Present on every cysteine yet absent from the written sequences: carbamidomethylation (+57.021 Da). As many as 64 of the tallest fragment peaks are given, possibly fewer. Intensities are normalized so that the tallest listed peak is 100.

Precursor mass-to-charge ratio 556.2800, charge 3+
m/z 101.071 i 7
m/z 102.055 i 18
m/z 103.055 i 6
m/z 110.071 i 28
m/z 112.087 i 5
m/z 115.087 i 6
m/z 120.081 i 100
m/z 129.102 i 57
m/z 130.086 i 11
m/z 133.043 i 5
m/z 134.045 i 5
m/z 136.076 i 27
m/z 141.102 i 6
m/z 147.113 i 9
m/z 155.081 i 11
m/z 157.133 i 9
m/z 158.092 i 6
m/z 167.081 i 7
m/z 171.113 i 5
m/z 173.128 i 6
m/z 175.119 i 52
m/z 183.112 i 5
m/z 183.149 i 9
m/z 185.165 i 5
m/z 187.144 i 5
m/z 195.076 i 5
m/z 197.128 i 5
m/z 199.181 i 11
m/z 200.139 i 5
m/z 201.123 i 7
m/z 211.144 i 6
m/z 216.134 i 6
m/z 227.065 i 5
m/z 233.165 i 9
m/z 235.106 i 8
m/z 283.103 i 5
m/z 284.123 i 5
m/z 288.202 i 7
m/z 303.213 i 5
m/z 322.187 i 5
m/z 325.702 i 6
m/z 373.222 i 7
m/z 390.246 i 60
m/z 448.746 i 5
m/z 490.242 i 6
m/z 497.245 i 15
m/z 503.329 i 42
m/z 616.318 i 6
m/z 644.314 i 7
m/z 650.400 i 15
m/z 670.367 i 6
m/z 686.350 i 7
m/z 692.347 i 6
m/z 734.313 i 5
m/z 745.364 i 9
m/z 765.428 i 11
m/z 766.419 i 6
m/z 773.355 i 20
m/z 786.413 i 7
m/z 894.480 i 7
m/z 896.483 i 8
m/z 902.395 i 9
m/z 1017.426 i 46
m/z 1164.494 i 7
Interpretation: (-17.03)-QATGRFEEDFISKR - confident, 99%
PTMs: cyclisation to pyroglutamate on the N-terminus
Calculated mass: 1665.8111 Da
Mass error: +4.2 ppm
Bonds covered: 10 of 13
Residues the ladder does not order: Q1-T3, G4-R5
Identified fragments:
* 101.071 = imm(Q)
* 102.055 = imm(E)
* 112.087 = imm(R-NH3)
* 120.081 = imm(F)
* 155.081 = a2
* 158.092 = y1-NH3
* 173.128 = IS-CO internal
* 175.119 = y1
* 183.112 = IS-H2O internal
* 201.123 = IS internal
* 216.134 = SK internal
* 284.123 = b3
* 303.213 = y2
* 325.702 = y5^2+
* 373.222 = y3-NH3
* 390.246 = y3
* 490.242 = GRFE internal
* 497.245 = b5
* 503.329 = y4
* 616.318 = a6
* 644.314 = b6
* 650.400 = y5
* 692.347 = y11^2+
* 745.364 = a7
* 765.428 = y6
* 773.355 = b7
* 902.395 = b8
* 1017.426 = b9
* 1164.494 = b10

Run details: Sample origin: Homo sapiens. Sample conditions: material: primary fibroblasts; treatment: untreated control; extract: nuclear protein fraction; method: LC-MS/MS Q Exactive, data-dependent, label-free. Digestion of the proteins employed trypsin. How were the ions fragmented? By HCD.